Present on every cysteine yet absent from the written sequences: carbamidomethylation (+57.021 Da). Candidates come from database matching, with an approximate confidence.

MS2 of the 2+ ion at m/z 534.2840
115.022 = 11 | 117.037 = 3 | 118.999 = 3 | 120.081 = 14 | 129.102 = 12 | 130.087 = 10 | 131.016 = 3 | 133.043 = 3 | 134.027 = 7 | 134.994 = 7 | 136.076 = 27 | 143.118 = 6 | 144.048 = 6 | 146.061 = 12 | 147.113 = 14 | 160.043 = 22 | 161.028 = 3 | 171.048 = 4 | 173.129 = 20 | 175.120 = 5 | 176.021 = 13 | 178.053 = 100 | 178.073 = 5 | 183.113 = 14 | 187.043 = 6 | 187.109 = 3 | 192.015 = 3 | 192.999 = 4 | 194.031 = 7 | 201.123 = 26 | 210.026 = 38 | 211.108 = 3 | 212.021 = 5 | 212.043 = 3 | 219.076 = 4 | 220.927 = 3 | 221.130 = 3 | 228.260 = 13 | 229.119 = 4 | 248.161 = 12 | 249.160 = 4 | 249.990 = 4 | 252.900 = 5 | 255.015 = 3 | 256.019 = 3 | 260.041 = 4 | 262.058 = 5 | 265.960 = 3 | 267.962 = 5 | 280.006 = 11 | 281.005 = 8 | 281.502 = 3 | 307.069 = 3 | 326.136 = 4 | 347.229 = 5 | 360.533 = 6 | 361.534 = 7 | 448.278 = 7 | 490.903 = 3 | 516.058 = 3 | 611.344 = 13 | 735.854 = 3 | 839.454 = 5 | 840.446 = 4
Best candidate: EVDLYTVTK 99%
PTMs: none; Monoisotopic mass: 1066.5546 Da; Matched intensity: 24%; Bond coverage: 6 of 8; Stretches of unproven order: E1-V2, D3-L4
Fragment annotation: 147.11: y1, 248.16: y2, 347.23: y3, 448.28: y4, 611.34: y5, 839.45: y7, 229.12: b2, 129.10: y1-H2O, 130.09: y1-NH3, 211.11: b2-H2O, 326.14: b3-H2O, 201.12: a2, 136.08: immonium Y

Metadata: Derived from Temnothorax nylanderi. The enzyme used for digestion was trypsin. Precursors were fragmented using HCD; instrument: Q Exactive HF.